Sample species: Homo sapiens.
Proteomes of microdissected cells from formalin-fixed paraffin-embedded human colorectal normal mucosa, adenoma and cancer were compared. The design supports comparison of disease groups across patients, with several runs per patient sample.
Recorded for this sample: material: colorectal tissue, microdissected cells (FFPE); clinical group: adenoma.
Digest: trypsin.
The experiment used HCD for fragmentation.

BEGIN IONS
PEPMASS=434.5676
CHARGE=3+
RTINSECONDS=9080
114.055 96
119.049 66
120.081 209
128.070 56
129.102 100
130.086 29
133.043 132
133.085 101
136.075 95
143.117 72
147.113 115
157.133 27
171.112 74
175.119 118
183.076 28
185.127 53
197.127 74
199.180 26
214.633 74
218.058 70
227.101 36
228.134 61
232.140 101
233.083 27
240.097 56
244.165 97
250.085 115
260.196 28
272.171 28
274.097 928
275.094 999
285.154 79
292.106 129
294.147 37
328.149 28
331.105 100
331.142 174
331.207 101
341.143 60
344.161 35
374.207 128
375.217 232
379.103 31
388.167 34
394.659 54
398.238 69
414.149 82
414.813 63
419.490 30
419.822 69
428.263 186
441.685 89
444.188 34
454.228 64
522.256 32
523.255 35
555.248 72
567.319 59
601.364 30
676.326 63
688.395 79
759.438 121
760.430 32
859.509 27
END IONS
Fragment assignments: 114.055 = b1 | 129.102 = y1-H2O | 130.086 = y1-NH3 | 133.043 = C(cam) immonium | 147.113 = y1 | 244.165 = y4(2+) | 260.196 = y2 | 331.105 = b3 | 444.188 = b4 | 601.364 = y5 | 688.395 = y6 | 759.438 = y7
Plausible peptides:
1) (+42.01)-AC(+57.02)GLVASNLNLK | 0.90
PTMs: acetylation on the N-terminus and carbamidomethylation on C2 | Backbone bonds with an ion: 9 of 11 | Protein: Galectin-1 (LGALS1, P09382) | Observed mass: 1300.681 Da | Order not fixed by the main ion series: C2-G3, L9-N10